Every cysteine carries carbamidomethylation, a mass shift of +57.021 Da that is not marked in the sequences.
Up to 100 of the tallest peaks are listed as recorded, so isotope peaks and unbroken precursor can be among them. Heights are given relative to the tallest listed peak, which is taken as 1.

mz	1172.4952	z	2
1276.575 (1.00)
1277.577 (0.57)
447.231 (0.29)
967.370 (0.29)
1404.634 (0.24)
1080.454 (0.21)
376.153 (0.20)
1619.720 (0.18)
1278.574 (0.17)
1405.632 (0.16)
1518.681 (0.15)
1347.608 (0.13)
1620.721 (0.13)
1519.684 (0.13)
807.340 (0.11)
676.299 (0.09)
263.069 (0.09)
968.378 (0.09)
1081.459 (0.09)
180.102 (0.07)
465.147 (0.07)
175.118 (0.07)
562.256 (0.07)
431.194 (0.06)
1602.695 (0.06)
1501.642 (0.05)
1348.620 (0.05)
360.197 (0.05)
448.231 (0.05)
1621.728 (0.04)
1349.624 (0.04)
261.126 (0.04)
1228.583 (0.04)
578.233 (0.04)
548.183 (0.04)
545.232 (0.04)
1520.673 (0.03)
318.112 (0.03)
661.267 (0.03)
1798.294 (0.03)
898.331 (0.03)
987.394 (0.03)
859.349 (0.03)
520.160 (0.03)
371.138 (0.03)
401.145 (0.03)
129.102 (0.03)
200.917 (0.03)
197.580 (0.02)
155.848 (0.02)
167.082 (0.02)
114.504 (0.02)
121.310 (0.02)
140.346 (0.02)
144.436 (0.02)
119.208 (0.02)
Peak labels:
y1 +R: 175.118
y4 +GGA: 360.197
y5 +S: 447.231
y6 +D: 562.256
y7 +N: 676.299
y8 +M: 807.340
y9 +C: 967.370
y10 +I: 1080.454
y12 +PV: 1276.575
y13 +A: 1347.608
y14 +G: 1404.634
y15 +N: 1518.681
y16 +T: 1619.720
b2 +IM[Oxidation]: 261.126
b3 +D: 376.153
b5 +MA: 578.233
y6-NH3: 545.232
y15-NH3: 1501.642
y16-NH3: 1602.695
b6-CH4SO: 661.267
internal-M[Oxidation]D: 263.069
internal-DMA: 318.112
internal-M[Oxidation]DMA: 465.147
y5 isotope: 448.231
y9 isotope: 968.378
y10 isotope: 1081.459
y12 isotope: 1277.577
y12 2nd isotope: 1278.574
y13 isotope: 1348.620
y13 2nd isotope: 1349.624
y14 isotope: 1405.632
y15 isotope: 1519.684
y16 isotope: 1620.721
y16 2nd isotope: 1621.728
First choice: IM[Oxidation]DMAM[Oxidation]TNGAPVICMNDSGGAR
Probability correct: 0.90
Lower-ranked matches: IM[Oxidation]DM[Oxidation]AMTNGAPVICMNDSGGAR, probability 0.05
Modifications: oxidation on M2 and oxidation on M6
Elemental formula: C91H154N28O34S5
Calculated monoisotopic mass: 2342.9786 Da
Precursor mass error: -1.2 ppm
Share of listed intensity explained: 88%
Bonds covered: 16 of 21
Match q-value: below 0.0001
Residues whose order the peaks leave open: I1-M2, M4-A5, P11-V12, G19-A21

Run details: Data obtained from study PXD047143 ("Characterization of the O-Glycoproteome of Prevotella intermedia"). organism=Prevotella intermedia ATCC 25611 = DSM 20706. Conditions of this sample: strain: ATCC 25611. The sample was digested using trypsin. Tandem mass spectra were obtained on Orbitrap Fusion Lumos.